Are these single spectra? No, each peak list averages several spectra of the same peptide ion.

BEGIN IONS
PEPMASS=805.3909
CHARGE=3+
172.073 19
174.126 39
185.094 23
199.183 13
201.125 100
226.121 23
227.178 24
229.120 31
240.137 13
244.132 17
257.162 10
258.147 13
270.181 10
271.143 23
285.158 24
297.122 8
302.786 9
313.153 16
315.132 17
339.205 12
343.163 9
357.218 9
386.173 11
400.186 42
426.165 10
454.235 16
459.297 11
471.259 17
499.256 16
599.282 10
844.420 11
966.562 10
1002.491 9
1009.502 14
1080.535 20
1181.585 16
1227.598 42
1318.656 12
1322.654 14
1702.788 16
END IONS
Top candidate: [Carbamidomethyl]-VQGQELPESAHTASFAEIESAR (prob. 0.85)
PTMs: carbamidomethylation on the N-terminus
Chemical formula: C102H160N30O38
Calculated mass: 2413.1510 Da
Matched peaks:
ion	m/z
a2	257.162
b2	285.158
b5	599.282
y9	1009.502
y10	1080.535
y11	1181.585
y12	1318.656
y16	1702.788

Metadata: This one is from Escherichia coli. Precursor fragmentation: HCD.